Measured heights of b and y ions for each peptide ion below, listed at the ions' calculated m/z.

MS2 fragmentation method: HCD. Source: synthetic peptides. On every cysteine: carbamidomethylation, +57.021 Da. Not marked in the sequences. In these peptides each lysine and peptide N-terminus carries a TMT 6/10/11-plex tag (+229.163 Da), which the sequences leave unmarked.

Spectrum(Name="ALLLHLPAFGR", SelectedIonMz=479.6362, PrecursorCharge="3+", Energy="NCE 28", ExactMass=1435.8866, mzs=[274.153,330.695,379.209,389.263,399.224,414.291,445.805,450.246,527.375,547.299,640.460,660.383,777.518,797.442], intensities=[10,2,1,100,5,1,25,2,7,71,26,7,3,1], annotation=["y5++","y6++","y3+","b5++","y7++","b2+","b6++","y4+","b3+","y5+","b4+","y6+","b5+","y7+"])

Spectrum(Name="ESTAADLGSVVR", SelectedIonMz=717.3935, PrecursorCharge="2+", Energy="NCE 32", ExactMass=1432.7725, mzs=[175.119,274.187,359.213,547.292,618.330,630.393,689.367,745.420,804.394,816.457,887.495,917.478,974.499,988.542,1061.531,1075.574,1160.600,1259.668], intensities=[70,4,38,11,11,88,43,7,100,10,13,11,13,14,19,47,14,29], annotation=["y1+","y2+","b1+","b3+","b4+","y6+","b5+","y7+","b6+","y8+","y9+","b7+","b8+","y10+","b9+","y11+","b10+","b11+"])

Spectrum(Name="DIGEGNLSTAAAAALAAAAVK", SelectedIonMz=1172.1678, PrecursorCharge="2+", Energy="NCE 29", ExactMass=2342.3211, mzs=[345.197,376.276,458.281,475.344,515.303,546.381,617.418,644.345,688.456,701.367,759.493,815.410,872.577,928.494,943.614,1014.651,1015.526,1085.688,1116.573,1156.725,1187.611,1227.762,1258.648,1328.810,1329.685,1400.722,1415.842,1471.759,1528.926,1584.843,1642.969,1655.880,1699.990,1726.917,1797.954,1829.033,1868.992,1886.054,1968.060,1999.139], intensities=[40,100,37,47,10,50,47,50,50,27,53,33,37,57,40,43,30,43,27,40,50,33,50,30,47,40,47,43,13,40,7,33,33,27,23,7,20,23,23,13], annotation=["b1+","y1+","b2+","y2+","b3+","y3+","y4+","b4+","y5+","b5+","y6+","b6+","y7+","b7+","y8+","y9+","b8+","y10+","b9+","y11+","b10+","y12+","b11+","y13+","b12+","b13+","y14+","b14+","y15+","b15+","y16+","b16+","y17+","b17+","b18+","y18+","b19+","y19+","b20+","y20+"])

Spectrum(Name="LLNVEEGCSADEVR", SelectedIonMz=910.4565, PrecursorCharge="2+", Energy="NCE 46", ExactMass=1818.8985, mzs=[175.119,274.187,343.254,403.230,456.338,518.257,570.381,589.294,669.450,676.326,798.492,836.357,893.378,927.535,984.556,1022.421,1151.463,1250.532,1477.659], intensities=[95,75,100,47,44,5,73,5,22,4,18,1,8,5,4,4,1,1,1], annotation=["y1+","y2+","b1+","y3+","b2+","y4+","b3+","y5+","b4+","y6+","b5+","y7+","y8+","b6+","b7+","y9+","y10+","y11+","y13+"])

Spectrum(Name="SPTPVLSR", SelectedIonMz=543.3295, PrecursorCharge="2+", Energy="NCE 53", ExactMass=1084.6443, mzs=[175.119,262.151,286.182,317.202,375.235,414.255,474.303,515.303,571.356,612.355,672.404,711.424,769.457], intensities=[92,22,1,83,11,5,5,100,19,2,2,7,5], annotation=["y1+","y2+","y5++","b1+","y3+","b2+","y4+","b3+","y5+","b4+","y6+","b5+","y7+"])